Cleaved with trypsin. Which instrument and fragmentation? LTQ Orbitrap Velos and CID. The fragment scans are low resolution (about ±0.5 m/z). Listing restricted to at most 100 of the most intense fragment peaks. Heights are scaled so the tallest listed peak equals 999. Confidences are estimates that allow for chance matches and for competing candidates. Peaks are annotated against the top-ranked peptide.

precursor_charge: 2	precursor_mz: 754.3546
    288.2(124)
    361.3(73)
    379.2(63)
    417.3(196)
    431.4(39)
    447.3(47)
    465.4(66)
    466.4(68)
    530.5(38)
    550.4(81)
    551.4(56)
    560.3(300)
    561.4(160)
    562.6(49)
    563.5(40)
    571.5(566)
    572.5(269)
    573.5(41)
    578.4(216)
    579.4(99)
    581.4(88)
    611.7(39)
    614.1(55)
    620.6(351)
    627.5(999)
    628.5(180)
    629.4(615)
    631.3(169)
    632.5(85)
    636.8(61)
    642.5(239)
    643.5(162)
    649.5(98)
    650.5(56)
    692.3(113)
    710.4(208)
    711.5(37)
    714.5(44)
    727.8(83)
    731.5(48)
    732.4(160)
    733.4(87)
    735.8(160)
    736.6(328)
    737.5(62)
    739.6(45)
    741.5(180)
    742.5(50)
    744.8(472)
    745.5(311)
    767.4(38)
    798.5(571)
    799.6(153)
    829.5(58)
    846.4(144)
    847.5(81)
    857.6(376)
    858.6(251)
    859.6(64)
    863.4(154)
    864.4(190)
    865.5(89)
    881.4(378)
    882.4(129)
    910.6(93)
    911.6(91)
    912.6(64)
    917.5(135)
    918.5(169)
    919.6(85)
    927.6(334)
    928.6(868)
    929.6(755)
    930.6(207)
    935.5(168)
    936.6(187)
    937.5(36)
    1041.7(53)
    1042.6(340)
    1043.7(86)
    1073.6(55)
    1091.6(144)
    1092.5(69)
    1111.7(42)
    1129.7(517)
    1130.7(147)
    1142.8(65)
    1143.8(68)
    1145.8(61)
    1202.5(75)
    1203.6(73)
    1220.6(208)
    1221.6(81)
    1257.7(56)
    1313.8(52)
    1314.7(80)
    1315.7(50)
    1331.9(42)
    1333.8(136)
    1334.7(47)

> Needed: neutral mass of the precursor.
1506.695 Da, from (m/z − 1.00728) × 2.

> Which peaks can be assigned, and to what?
y(2) (288.2), y(3) (417.3), y(4) (530.5), y(5) (627.5), y(6) (741.5), y(7) (798.5), y(8) (927.6), y(9) (1042.6), y(10) (1129.7), y(11) (1257.7), y(11)²⁺ (629.4), b(3) (379.2), b(4) (466.4), b(5) (581.4), b(6) (710.4), b(7) (767.4), b(8) (881.4), b(10) (1091.6), b(11) (1220.6), b(12) (1333.8), y(10)-H2O (1111.7), b(3)-H2O (361.3), b(6)-H2O (692.3), b(8)-H2O (863.4), b(8)-NH3 (864.4), b(10)-H2O (1073.6), b(11)-H2O (1202.5), y(5) isotope (628.5), b(6) isotope (711.5), y(6) isotope (742.5), y(7) isotope (799.6), b(8)-NH3 isotope (865.5), b(8) isotope (882.4), y(9) isotope (1043.7), b(10) isotope (1092.5), y(10) isotope (1130.7), b(11) isotope (1221.6), b(12) isotope (1334.7)

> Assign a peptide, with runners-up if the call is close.
SYQSDEGNPLELR
How sure: 0.99